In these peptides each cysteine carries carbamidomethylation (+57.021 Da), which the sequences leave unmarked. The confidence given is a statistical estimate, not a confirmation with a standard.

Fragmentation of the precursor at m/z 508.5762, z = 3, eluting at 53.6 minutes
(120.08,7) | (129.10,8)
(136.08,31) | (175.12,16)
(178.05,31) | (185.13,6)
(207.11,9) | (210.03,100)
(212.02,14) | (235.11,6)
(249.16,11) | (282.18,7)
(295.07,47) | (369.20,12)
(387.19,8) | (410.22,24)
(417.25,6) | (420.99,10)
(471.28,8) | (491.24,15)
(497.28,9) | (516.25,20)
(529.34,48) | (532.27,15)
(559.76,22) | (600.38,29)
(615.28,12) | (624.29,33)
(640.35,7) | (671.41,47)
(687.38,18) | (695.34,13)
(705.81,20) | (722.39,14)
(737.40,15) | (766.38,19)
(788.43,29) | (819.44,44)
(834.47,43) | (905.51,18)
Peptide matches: {"LYESPDEFRPDR": "secure"}
Modifications: none
Calculated mass: 1522.7052 Da
Bond coverage: 6 of 11
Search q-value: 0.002
Protein's organism: Chlamydomonas reinhardtii
Annotation: {"y1 +R": 175.12, "y3 +PD": 387.19, "y8^2+": 516.25, "y9^2+ +S": 559.76, "y10^2+ +E": 624.29, "y11^2+ +Y": 705.81, "y10-H2O^2+": 615.28, "a2": 249.16, "Imm-F": 120.08, "Imm-Y": 136.08}

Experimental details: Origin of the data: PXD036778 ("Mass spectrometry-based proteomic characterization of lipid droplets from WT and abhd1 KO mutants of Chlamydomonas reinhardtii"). The sample derives from Chlamydomonas reinhardtii. Sample details: material: isolated lipid droplets; treatment: nitrogen starvation; genotype: wild type. Peptides were produced with trypsin as the protease. What were the spectra measured on? Q Exactive HF.